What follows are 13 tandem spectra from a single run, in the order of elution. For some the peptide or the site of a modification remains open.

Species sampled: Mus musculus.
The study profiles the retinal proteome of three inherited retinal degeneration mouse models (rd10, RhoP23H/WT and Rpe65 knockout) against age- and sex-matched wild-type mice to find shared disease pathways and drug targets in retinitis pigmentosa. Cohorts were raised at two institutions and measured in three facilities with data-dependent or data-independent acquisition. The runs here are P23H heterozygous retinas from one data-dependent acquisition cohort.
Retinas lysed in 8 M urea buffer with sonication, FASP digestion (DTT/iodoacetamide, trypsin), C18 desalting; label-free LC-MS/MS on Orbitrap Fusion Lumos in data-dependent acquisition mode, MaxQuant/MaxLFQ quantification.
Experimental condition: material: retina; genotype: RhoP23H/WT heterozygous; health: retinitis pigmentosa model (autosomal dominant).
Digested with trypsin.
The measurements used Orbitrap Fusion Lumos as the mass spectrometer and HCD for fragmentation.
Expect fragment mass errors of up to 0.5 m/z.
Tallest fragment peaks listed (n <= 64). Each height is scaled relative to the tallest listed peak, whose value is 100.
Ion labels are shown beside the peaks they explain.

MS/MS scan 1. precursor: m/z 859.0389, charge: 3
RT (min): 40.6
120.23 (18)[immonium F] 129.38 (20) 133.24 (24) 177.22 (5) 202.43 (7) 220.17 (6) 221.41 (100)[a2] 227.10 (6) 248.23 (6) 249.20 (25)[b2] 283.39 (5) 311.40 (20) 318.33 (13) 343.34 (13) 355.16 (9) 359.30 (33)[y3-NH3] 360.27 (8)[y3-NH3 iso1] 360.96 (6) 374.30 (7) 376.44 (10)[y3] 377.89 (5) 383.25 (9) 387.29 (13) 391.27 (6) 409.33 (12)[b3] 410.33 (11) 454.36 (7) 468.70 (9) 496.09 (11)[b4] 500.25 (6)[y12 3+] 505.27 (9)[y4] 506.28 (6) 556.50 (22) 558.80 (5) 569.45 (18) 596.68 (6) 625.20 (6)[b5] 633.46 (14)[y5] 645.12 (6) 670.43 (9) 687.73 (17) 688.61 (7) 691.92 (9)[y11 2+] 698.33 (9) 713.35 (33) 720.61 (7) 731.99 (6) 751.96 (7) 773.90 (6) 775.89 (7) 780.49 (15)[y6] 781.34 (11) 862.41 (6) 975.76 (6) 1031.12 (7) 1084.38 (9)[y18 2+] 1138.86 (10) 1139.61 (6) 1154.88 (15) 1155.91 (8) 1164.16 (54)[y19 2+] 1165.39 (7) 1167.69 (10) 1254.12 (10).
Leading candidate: TFC[Carbamidomethyl]SEPEKVDKDN[Deamidated]EDFQESNR
Posterior probability: 60%
Other possibilities: TFC[Carbamidomethyl]SEPEKVDKDNEDFQESNR selected as M+1 (15%); TFC[Carbamidomethyl]SEPEKVDKDNEDFQ[Deamidated]ESNR (10%)
Protein match: Ceruloplasmin (Cp, Q61147)

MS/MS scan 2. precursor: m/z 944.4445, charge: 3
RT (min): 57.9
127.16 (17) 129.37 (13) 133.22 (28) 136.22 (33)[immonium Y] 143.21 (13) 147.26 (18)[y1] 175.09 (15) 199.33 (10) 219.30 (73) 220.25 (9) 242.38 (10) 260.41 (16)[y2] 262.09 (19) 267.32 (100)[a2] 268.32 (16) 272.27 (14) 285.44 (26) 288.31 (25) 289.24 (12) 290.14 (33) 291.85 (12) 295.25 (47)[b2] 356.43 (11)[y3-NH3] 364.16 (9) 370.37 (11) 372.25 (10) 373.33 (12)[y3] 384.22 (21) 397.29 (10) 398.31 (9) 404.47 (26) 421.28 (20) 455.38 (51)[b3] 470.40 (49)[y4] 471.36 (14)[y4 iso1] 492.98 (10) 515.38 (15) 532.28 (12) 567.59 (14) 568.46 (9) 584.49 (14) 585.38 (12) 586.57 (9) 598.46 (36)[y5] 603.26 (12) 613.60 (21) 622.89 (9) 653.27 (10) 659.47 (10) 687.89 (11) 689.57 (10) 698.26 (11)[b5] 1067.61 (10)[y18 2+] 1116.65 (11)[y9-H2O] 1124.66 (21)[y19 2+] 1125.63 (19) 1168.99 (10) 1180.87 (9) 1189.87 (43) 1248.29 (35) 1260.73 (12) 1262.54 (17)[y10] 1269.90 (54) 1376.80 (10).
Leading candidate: YMC[Carbamidomethyl]ENQATISSK[Carbamyl]LQTC[Carbamidomethyl]C[Carbamidomethyl]DKPLLK
Posterior probability: 70%

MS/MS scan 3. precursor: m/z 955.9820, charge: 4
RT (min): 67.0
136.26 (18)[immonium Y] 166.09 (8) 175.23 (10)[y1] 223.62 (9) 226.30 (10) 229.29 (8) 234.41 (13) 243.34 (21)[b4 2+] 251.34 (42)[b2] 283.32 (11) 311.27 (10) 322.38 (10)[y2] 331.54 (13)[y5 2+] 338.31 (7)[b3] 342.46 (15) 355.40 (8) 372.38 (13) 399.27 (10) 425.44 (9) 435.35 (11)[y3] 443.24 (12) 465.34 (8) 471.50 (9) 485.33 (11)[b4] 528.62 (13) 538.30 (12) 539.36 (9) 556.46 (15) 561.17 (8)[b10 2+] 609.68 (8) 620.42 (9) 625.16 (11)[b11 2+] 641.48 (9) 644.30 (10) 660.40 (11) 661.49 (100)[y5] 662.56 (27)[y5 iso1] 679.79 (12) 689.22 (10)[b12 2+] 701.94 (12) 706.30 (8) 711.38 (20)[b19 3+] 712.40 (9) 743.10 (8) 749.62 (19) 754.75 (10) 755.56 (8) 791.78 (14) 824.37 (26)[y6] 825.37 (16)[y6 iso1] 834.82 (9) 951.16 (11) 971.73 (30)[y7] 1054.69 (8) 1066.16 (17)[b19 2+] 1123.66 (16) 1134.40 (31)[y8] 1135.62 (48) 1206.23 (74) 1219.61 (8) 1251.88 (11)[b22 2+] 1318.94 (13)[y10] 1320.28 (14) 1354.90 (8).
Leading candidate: LHSM[Oxidation]KEGIHAQQKEPMIGVNQELAYFYPELFR selected as M+1
Posterior probability: 65%
Other possibilities: LHSM[Oxidation]KEGIHAQQKEPMIGVN[Deamidated]QELAYFYPELFR (15%); LHSMKEGIHAQQKEPM[Oxidation]IGVNQELAYFYPELFR selected as M+1 (10%); LHSM[Oxidation]KEGIHAQ[Deamidated]QKEPMIGVNQELAYFYPELFR (5%)
Protein match: Alpha-S1-casein (CSN1S1, P02662)

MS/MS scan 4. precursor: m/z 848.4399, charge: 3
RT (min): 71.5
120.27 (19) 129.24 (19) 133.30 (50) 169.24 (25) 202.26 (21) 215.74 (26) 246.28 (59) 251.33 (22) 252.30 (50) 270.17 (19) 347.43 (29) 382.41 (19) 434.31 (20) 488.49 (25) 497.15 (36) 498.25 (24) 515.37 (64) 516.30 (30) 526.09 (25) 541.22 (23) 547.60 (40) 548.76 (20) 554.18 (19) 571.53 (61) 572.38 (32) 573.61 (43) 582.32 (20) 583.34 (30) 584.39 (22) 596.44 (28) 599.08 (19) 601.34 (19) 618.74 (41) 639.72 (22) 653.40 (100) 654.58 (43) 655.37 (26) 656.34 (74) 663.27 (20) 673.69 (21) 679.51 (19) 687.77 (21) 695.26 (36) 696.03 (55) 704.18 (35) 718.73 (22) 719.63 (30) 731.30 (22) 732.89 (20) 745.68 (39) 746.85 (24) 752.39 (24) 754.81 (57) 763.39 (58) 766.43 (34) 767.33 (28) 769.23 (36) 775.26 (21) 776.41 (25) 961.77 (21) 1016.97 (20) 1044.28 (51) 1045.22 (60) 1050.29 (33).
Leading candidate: no peptide assigned

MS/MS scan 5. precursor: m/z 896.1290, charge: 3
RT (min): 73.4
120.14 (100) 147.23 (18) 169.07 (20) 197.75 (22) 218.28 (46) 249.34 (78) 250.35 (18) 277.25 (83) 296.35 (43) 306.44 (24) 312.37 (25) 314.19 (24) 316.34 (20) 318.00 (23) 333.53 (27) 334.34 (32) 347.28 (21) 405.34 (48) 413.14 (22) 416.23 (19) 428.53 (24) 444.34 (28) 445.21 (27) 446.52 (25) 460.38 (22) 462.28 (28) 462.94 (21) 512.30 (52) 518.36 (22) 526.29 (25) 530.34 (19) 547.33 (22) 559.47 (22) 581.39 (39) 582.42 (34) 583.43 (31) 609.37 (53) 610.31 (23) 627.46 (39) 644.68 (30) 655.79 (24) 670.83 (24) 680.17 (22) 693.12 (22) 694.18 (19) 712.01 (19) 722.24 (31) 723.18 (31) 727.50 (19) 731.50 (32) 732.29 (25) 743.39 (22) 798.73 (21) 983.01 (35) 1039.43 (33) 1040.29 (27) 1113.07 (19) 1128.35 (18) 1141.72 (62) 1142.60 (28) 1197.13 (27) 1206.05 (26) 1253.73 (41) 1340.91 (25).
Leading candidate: not identified

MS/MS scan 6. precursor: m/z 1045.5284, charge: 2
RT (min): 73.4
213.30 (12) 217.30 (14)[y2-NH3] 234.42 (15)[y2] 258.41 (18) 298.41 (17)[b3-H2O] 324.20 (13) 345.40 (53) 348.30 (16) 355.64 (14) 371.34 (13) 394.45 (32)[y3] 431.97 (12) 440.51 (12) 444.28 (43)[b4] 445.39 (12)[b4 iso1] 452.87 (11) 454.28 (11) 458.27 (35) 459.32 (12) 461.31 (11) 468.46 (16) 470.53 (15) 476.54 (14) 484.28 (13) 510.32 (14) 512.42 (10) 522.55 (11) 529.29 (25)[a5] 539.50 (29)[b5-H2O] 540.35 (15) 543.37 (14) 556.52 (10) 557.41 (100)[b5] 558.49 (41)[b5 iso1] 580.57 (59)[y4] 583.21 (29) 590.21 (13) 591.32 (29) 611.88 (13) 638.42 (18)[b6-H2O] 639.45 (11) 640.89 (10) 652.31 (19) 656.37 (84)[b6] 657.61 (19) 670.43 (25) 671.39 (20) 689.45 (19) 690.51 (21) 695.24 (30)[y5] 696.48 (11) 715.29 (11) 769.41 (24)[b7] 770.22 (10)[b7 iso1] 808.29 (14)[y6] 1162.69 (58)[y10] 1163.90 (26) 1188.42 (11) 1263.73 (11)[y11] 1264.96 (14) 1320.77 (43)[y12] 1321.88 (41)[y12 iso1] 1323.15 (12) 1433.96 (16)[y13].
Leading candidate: VSEQIVIGTPGTVLDWC[Carbamidomethyl]SK selected as M+1
Posterior probability: 90%
Calculated mass: 2088.0561 Da
Share of listed intensity explained: 52%
Stretches of unproven order: V1-Q4, P10-V13, S18-K19

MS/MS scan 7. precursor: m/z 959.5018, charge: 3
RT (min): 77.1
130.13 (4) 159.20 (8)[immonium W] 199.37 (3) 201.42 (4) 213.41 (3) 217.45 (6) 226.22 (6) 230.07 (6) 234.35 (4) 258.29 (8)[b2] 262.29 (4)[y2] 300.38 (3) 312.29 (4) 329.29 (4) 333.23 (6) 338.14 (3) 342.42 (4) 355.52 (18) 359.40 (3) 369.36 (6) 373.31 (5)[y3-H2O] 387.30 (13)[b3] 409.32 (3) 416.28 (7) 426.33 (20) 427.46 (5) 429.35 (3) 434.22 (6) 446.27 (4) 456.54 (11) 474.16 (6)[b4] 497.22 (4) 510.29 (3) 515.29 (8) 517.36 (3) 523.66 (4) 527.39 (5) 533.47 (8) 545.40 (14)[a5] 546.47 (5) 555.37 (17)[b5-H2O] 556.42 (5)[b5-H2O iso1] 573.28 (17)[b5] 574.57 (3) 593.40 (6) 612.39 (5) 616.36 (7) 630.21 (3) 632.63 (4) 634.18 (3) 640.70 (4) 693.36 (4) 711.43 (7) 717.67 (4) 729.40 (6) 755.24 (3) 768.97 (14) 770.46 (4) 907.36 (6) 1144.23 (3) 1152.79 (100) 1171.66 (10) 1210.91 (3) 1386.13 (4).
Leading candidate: WAESVPQEAPGLSNTSLIILHQLEDK selected as M+1
Posterior probability: 50%
Other possibilities: WAESVPQ[Deamidated]EAPGLSNTSLIILHQLEDK (10%)

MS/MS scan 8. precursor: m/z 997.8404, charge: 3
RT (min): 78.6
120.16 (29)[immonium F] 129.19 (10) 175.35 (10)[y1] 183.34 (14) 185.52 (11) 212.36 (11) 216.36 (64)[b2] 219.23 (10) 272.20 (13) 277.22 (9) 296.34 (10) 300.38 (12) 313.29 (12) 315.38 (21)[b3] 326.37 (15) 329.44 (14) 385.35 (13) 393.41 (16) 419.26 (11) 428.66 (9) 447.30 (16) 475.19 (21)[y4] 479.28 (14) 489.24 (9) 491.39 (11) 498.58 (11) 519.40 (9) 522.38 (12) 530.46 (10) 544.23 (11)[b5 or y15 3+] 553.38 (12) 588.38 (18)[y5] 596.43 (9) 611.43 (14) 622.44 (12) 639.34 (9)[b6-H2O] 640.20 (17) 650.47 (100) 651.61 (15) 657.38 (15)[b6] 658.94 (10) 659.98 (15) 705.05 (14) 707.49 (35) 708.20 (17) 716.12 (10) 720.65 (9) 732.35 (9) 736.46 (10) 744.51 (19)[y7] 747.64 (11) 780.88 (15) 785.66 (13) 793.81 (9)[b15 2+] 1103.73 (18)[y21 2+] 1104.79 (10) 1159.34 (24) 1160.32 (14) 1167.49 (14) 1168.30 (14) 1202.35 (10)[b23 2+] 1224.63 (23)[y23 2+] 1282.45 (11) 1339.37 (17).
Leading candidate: SQVNDLQATFSGIHSFQDLSAGVLAQTR selected as M+1
Posterior probability: 85%
Calculated mass: 2989.4894 Da
Share of listed intensity explained: 28%
Protein match: Perilipin-3 (Plin3, Q9DBG5)
Stretches of unproven order: S1-Q2, N4-D5, A8-S15, F16-A21, G22-V23, A25-T27

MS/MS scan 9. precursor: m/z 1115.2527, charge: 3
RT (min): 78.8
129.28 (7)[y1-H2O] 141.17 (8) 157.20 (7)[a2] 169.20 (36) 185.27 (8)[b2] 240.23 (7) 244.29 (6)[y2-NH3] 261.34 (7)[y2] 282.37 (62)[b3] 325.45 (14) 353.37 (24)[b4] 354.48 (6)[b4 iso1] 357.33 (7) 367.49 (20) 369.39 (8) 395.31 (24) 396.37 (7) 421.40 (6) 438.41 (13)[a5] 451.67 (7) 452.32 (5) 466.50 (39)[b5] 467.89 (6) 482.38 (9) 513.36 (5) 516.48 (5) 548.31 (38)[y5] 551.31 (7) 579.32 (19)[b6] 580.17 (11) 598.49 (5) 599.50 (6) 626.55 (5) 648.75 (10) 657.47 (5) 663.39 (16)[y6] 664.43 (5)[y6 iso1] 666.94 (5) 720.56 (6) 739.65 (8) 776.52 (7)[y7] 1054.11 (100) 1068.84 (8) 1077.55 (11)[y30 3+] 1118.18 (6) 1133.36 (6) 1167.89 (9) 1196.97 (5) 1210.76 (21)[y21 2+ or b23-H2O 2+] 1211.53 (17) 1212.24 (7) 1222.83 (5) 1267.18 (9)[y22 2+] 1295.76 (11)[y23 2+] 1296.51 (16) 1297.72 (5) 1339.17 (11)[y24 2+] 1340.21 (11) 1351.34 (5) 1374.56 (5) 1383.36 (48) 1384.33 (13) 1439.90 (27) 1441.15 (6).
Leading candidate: IAPALISSGISVVEQEKLDNLM[Oxidation]LELDGTENK selected as M+1
Posterior probability: 70%
Other possibilities: IAPALISSGISVVEQEKLDN[Deamidated]LM[Oxidation]LELDGTENK (10%); IAPALISSGISVVEQ[Deamidated]EKLDNLM[Oxidation]LELDGTENK (5%)
Protein match: Gamma-enolase (Eno2, P17183)

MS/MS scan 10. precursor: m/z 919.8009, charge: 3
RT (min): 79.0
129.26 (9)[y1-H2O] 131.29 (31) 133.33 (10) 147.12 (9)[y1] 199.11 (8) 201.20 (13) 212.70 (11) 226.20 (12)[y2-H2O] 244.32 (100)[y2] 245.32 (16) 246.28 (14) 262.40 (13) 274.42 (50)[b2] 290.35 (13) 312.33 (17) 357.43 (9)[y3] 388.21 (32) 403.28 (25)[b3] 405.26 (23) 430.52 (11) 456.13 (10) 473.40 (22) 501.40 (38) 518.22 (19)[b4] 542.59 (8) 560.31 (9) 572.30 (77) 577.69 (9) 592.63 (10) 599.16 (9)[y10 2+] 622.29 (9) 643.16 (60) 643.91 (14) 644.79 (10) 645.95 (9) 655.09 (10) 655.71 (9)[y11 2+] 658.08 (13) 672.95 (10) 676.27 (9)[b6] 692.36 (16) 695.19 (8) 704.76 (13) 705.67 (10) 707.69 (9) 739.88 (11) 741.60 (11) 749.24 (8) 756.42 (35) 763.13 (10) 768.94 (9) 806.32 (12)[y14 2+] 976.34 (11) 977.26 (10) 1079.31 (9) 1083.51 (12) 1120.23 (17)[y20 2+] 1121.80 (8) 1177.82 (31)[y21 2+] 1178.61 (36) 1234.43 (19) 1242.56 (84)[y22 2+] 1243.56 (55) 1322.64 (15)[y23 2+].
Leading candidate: IC[Carbamidomethyl]EDSAEILDSDVLDRPLNIMIPK selected as M+1
Posterior probability: 50%
Other possibilities: IC[Carbamidomethyl]EDSAEILDSDVLDRPLN[Deamidated]IMIPK (35%)
Protein match: Transportin-1 (Tnpo1, Q8BFY9)

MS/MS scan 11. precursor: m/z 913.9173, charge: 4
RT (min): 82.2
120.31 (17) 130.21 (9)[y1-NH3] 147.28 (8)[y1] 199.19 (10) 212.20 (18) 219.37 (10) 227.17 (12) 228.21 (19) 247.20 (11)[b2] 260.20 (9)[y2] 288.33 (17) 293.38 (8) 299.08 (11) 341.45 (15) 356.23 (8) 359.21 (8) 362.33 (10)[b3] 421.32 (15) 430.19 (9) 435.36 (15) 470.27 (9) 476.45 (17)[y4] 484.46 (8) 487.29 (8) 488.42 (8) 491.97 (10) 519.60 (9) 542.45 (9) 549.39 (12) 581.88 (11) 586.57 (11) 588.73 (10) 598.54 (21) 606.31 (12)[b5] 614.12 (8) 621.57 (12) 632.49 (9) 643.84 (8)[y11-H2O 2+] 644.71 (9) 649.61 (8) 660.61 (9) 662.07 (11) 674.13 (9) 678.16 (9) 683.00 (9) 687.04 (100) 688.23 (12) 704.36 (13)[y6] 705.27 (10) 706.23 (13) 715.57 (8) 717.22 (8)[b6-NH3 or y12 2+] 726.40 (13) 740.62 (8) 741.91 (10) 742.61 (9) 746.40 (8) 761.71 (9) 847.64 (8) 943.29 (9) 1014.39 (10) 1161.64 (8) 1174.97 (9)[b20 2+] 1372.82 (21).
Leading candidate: M[Oxidation]VDEDQDEEEEKDSILGQLQNLQNMDLDTIK selected as M+1
Posterior probability: 20%
Other possibilities: M[Oxidation]VDEDQDEEEEKDSILGQLQN[Deamidated]LQNMDLDTIK (15%); M[Oxidation]VDEDQDEEEEKDSILGQLQNLQN[Deamidated]MDLDTIK (15%); M[Oxidation]VDEDQDEEEEKDSILGQLQ[Deamidated]NLQNMDLDTIK (5%)
Deamidation and a 13C precursor both add about 1 Da.

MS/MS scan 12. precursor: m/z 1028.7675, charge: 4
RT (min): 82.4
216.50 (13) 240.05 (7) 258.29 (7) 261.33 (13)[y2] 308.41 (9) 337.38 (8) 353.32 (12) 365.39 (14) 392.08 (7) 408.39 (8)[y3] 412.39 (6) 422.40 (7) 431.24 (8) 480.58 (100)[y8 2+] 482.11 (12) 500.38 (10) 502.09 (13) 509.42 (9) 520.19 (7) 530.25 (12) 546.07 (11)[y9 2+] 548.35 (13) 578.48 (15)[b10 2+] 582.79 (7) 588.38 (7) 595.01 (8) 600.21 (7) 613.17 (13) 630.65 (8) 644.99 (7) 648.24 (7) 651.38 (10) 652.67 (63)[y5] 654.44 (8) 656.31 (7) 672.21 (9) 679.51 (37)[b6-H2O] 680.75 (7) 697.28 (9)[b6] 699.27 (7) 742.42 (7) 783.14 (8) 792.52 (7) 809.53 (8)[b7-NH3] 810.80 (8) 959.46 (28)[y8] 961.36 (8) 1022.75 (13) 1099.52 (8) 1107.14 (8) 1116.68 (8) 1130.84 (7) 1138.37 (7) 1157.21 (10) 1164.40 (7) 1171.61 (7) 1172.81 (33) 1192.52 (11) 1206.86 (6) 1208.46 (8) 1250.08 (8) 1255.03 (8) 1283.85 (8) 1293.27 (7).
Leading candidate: SQQQKPEEEAVSSSQSPTATEIPGPLGSGLMPPLPFFNK selected as M+1
Posterior probability: 85%
Calculated mass: 4110.0256 Da
Share of listed intensity explained: 37%
Protein match: Reticulon-1 (Rtn1, Q8K0T0)
Stretches of unproven order: S1-P6, E7-A10, V11-L30, P32-L34, P35-F36, N38-K39

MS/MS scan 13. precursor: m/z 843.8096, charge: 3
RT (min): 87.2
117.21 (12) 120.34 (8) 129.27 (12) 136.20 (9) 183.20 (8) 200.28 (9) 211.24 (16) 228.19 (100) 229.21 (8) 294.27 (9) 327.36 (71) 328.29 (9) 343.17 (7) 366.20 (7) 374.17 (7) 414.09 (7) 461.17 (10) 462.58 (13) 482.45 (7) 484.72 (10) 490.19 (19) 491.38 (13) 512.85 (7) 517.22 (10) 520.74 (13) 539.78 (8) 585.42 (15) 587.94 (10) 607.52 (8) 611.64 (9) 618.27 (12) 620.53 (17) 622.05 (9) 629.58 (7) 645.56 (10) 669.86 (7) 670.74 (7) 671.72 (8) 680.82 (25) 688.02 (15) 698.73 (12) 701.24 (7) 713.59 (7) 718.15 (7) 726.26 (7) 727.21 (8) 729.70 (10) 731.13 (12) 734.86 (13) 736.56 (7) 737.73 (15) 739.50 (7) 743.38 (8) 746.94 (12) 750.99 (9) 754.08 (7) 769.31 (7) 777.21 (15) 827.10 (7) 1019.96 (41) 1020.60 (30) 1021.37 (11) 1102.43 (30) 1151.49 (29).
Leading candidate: unknown